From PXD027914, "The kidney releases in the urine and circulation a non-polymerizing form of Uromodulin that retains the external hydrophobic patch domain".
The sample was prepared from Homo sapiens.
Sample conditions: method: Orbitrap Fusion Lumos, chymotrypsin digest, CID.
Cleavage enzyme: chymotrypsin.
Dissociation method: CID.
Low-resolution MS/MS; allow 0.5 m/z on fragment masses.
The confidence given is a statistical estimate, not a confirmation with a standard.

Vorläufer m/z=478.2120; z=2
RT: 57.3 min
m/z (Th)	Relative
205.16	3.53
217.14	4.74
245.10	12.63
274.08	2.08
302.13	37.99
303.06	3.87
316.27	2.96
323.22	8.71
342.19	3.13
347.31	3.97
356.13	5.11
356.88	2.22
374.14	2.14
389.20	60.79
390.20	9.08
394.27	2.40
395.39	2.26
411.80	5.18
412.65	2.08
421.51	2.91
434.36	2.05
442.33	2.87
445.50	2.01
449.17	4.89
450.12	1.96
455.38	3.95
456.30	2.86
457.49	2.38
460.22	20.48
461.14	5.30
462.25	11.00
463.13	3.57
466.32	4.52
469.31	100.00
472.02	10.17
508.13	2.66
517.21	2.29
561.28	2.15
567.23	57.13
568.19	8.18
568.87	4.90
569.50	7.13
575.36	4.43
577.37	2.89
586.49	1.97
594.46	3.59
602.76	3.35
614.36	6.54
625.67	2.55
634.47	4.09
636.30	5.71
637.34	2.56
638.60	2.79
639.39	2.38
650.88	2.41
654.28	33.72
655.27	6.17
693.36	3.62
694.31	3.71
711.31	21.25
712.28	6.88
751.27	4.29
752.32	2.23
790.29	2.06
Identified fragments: 205.16 y1; 302.13 y2; 389.20 y3; 517.21 y4; 614.36 y5; 711.31 y6; 245.10 b2; 342.19 b3; 567.23 b5; 654.28 b6; 751.27 b7; 693.36 y6-H2O; 694.31 y6-NH3; 636.30 b6-H2O; 217.14 a2; 469.31 p-H2O(2+); 390.20 y3 13C; 568.19 b5 13C; 655.27 b6 13C; 712.28 y6 13C; 752.32 b7 13C
Peptide: DEPPQSPW, 0.99
Modified residues: none; Theoretical neutral mass: 954.4083 Da; Mass error: +1.2 ppm; Cleavages seen: 6 of 7; Species: Homo sapiens; Precursor neutral mass: 954.409 Da; Peptide ends: one end was not made by the enzyme; Residues the ladder does not order: D1-E2